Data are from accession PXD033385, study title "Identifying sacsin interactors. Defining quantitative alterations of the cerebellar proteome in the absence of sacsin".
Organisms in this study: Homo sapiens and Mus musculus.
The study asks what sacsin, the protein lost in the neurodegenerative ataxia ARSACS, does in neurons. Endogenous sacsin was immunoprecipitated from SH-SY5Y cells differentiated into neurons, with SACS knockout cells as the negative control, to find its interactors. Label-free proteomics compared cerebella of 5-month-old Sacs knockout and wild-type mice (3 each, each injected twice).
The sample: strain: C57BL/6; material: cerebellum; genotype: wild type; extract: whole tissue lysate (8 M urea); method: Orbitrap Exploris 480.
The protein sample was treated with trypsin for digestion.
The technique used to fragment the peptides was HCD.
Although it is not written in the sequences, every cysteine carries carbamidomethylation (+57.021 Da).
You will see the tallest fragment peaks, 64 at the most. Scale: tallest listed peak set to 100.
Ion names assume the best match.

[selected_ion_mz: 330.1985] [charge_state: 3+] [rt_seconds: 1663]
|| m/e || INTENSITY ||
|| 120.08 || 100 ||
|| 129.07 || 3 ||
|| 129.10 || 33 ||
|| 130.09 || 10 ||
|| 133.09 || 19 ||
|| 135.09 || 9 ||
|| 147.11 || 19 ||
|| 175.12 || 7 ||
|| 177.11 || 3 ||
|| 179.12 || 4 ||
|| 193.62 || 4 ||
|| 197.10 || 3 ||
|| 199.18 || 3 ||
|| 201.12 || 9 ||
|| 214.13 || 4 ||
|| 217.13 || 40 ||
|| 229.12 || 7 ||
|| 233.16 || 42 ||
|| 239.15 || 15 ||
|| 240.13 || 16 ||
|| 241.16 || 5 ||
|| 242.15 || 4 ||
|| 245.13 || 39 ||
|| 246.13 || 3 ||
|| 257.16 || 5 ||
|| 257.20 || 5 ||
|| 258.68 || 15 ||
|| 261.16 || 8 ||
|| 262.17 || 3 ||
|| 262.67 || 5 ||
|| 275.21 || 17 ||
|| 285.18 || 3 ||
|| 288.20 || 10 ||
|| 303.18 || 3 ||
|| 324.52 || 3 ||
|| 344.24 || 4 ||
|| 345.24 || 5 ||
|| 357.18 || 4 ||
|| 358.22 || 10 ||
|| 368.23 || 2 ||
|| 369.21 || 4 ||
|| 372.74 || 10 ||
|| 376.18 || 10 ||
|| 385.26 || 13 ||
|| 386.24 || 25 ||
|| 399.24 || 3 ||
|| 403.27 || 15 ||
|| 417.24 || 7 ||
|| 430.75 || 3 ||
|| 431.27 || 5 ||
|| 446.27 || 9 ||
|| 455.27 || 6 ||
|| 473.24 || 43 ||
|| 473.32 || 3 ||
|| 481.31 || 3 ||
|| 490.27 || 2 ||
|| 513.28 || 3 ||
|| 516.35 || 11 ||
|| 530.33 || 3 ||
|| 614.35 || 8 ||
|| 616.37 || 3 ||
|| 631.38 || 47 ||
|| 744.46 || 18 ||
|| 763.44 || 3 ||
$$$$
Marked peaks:
147.11 → y1
275.21 → y2
403.27 → y3
516.35 → y4
258.68 → y4^2+
631.38 → y5
744.46 → y6
372.74 → y6^2+
446.27 → y7^2+
245.13 → b2
358.22 → b3
473.24 → b4
129.10 → y1-18
130.09 → y1-17
257.20 → y2-18
385.26 → y3-18
386.24 → y3-17
193.62 → y3-17^2+
614.35 → y5-17
217.13 → a2
324.52 → p-17^3+
201.12 → int LD-28
229.12 → int LD
233.16 → int FL-28
242.15 → int IQ
257.16 → int QK
261.16 → int FL
357.18 → int DIQ
376.18 → int FLD
120.08 → F immonium
Assignment: PFLDIQKK (0.99)
Monoisotopic mass: 987.5753 Da
Precursor mass error: -1.7 ppm
Explained intensity: 77%
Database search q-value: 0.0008
Protein match: NADH dehydrogenase [ubiquinone] iron-sulfur protein 5 (Ndufs5, Q99LY9)
Position in protein: 2-9
Species: Mus musculus
Measured neutral mass: 987.574 Da
Order taken from the database: none